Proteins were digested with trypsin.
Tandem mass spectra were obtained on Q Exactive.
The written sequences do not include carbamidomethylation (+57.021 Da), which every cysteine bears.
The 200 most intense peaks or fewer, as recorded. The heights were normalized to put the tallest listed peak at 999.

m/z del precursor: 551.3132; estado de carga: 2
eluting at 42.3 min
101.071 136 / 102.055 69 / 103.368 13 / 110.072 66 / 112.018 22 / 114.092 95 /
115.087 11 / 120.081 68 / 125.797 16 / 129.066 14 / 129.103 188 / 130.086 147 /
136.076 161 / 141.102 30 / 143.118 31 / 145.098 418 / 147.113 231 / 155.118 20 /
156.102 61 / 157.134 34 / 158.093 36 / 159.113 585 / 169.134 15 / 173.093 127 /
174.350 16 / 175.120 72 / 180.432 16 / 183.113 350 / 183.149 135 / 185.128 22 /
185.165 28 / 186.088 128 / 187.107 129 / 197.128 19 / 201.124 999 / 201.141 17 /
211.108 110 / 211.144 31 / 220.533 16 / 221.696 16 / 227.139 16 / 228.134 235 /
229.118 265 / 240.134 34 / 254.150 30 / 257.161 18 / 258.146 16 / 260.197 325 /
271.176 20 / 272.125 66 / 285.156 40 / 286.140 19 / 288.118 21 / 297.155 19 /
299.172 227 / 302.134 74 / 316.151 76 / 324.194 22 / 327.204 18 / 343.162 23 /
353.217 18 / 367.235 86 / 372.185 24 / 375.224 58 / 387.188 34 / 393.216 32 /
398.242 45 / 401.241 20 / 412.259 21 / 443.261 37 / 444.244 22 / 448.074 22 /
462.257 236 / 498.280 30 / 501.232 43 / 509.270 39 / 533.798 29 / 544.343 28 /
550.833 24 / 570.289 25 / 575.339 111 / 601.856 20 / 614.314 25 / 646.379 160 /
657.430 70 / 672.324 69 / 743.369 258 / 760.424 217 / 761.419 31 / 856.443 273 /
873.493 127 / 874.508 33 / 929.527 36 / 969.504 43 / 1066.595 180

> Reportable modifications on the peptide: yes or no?
No.

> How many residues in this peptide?
It contains 10 residues.

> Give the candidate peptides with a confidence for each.
EVLNAISDIK
Match probability: 0.99

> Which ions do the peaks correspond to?
147.113 is y1 +K; 260.197 is y2 +I; 375.224 is y3 +D; 462.257 is y4 +S; 575.339 is y5 +I; 646.379 is y6 +A; 760.424 is y7 +N; 229.118 is b2 +EV; 129.103 is y1-H2O; 130.086 is y1-NH3; 444.244 is y4-H2O; 211.108 is b2-H2O; 324.194 is b3-H2O; 509.270 is b5-H2O; 102.055 is a1; 201.124 is a2; 299.172 is int. LNA; 316.151 is int. ISD; 327.204 is int. VLN; 387.188 is int. AISD; 398.242 is int. VLNA; 412.259 is int. LNAI